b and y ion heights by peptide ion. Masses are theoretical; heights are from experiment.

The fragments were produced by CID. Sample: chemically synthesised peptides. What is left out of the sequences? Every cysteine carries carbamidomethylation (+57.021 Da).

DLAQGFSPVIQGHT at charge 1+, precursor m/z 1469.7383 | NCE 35
(1350.680,100) (b13)
(751.410,67) (y7)
(1354.711,62) (y13)
(1042.532,39) (y10)
(838.442,35) (y8)
(1241.627,26) (y12)
(1028.541,19) (b10)
(555.289,18) (y5)
(632.304,18) (b6)
(1156.600,15) (b11)
(719.336,14) (b7)
(1213.621,14) (b12)
(915.457,12) (b9)
(985.510,10) (y9)
(1170.590,5) (y11)
(442.204,4) (y4)
(654.357,3) (y6)
(816.389,1) (b8)

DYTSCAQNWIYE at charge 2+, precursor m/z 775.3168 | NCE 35
(1239.510,100) (b10)
(311.124,60) (y2)
(610.287,31) (y4)
(724.330,31) (y5)
(1126.426,23) (b9)
(826.304,22) (b7)
(923.426,19) (y7)
(852.389,17) (y6)
(940.346,17) (b8)
(627.208,16) (b5)
(1402.573,16) (b11)
(698.245,15) (b6)
(424.208,10) (y3)
(1170.488,10) (y9)
(1083.456,8) (y8)
(380.145,6) (b3)
(279.098,2) (b2)
(467.177,2) (b4)
(1271.536,2) (y10)

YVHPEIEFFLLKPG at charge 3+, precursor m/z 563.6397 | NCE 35
(758.914,100) (b12^2+)
(694.866,58) (b11^2+)
(638.324,45) (b10^2+)
(527.355,26) (y5)
(414.271,25) (y4)
(301.187,15) (y3)
(581.782,13) (b9^2+)
(508.248,11) (b8^2+)
(173.092,9) (y2)
(674.424,9) (y6)
(1015.488,8) (b8)
(411.250,7) (y7^2+)
(868.420,7) (b7)
(1388.725,7) (b11)
(337.715,6) (y6^2+)
(434.714,5) (b7^2+)
(532.313,4) (y9^2+)
(1162.557,4) (b9)
(264.181,3) (y5^2+)
(821.492,3) (y7)
(1275.641,3) (b10)
(645.361,2) (y11^2+)
(739.377,2) (b6)

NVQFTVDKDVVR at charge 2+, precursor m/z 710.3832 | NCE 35
(931.521,100) (y8)
(1078.589,99) (y9)
(603.828,88) (y10^2+)
(616.378,82) (y5)
(731.405,57) (y6)
(373.256,48) (y3)
(932.484,47) (b8)
(830.473,45) (y7)
(1047.510,39) (b9)
(1206.648,36) (y10)
(653.362,32) (y11^2+)
(342.177,30) (b3)
(488.283,20) (y4)
(489.246,20) (b4)
(573.793,17) (b10^2+)
(539.798,11) (y9^2+)
(804.389,10) (b7)
(1245.647,9) (b11)
(590.293,8) (b5)
(214.119,6) (b2)
(689.362,6) (b6)
(1146.579,6) (b10)
(274.187,5) (y2)
(466.745,5) (b8^2+)
(524.259,1) (b9^2+)

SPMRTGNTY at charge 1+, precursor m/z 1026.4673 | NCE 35
(842.383,100) (y7)
(711.342,95) (y6)
(845.393,91) (b8)
(472.234,68) (b4)
(744.346,64) (b7)
(939.435,27) (y8)
(573.281,18) (b5)
(555.241,14) (y5)
(630.303,14) (b6)

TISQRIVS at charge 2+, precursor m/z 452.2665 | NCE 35
(399.745,100) (b7^2+)
(689.394,93) (y6)
(215.139,30) (b2)
(699.415,19) (b6)
(350.211,10) (b6^2+)
(798.483,8) (b7)
(205.118,6) (y2)
(345.201,6) (y6^2+)
(430.230,6) (b4)
(586.331,4) (b5)
(302.171,3) (b3)
(602.362,3) (y5)
(401.743,2) (y7^2+)
(474.303,2) (y4)
(318.202,1) (y3)

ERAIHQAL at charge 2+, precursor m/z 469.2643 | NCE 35
(403.717,100) (b7^2+)
(368.198,83) (b6^2+)
(607.331,33) (b5)
(304.169,7) (b5^2+)
(331.198,4) (y3)
(357.188,3) (b3)
(735.390,3) (b6)
(203.139,1) (y2)
(286.151,1) (b2)
(652.378,1) (y6)

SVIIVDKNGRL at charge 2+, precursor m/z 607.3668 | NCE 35
(541.819,100) (b10^2+)
(514.317,59) (y9^2+)
(457.775,50) (y8^2+)
(801.458,49) (y7)
(587.362,41) (y5)
(702.389,36) (y6)
(627.371,30) (b6)
(459.267,27) (y4)
(300.192,24) (b3)
(914.542,24) (y8)
(413.276,16) (b4)
(401.233,15) (y7^2+)
(755.466,12) (b7)
(187.108,8) (b2)
(1027.626,8) (y9)
(345.224,6) (y3)
(512.344,6) (b5)
(563.851,6) (y10^2+)
(294.185,2) (y5^2+)
(869.509,2) (b8)
(435.258,1) (b8^2+)
(1082.632,1) (b10)

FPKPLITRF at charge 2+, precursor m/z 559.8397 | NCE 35
(437.779,100) (y7^2+)
(746.456,91) (y6)
(486.305,26) (y8^2+)
(373.223,18) (b3)
(477.300,12) (b8^2+)
(373.732,11) (y6^2+)
(874.551,11) (y7)
(245.128,8) (b2)
(536.319,6) (y4)
(649.403,6) (y5)
(953.593,5) (b8)
(423.235,3) (y3)
(166.086,2) (y1)
(696.444,2) (b6)
(322.187,1) (y2)
(583.360,1) (b5)
(971.604,1) (y8)

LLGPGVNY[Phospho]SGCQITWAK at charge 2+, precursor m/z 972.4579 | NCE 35
(859.374,100) (y15^2+)
(830.863,70) (y14^2+)
(1407.576,30) (y11)
(1050.504,16) (y9)
(963.472,13) (y8)
(505.277,11) (y4)
(1293.533,11) (y10)
(915.916,9) (y16^2+)
(1439.639,7) (b13)
(537.340,5) (b6)
(894.412,5) (b8)
(404.229,4) (y3)
(618.361,4) (y5)
(651.382,3) (b7)
(746.420,3) (y6)
(906.450,3) (y7)
(1506.645,3) (y12)
(753.826,2) (y12^2+)
(1326.555,2) (b12)
(1540.687,2) (b14)
(1563.666,2) (y13)
(1726.766,2) (b15)
(704.292,1) (y11^2+)
(782.337,1) (y13^2+)
(1198.496,1) (b11)
(1717.740,1) (y15)
(1797.803,1) (b16)

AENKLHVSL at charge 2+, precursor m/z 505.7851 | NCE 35
(440.238,100) (b8^2+)
(396.722,32) (b7^2+)
(792.436,31) (b7)
(879.468,21) (b8)
(405.745,19) (y7^2+)
(219.134,17) (y2)
(693.368,16) (b6)
(810.483,13) (y7)
(455.261,10) (y4)
(470.267,10) (y8^2+)
(201.087,9) (b2)
(347.188,9) (b6^2+)
(568.345,6) (y5)
(556.309,5) (b5)
(228.134,4) (y4^2+)
(318.202,4) (y3)
(348.724,4) (y6^2+)
(443.225,4) (b4)
(696.440,4) (y6)
(315.130,3) (b3)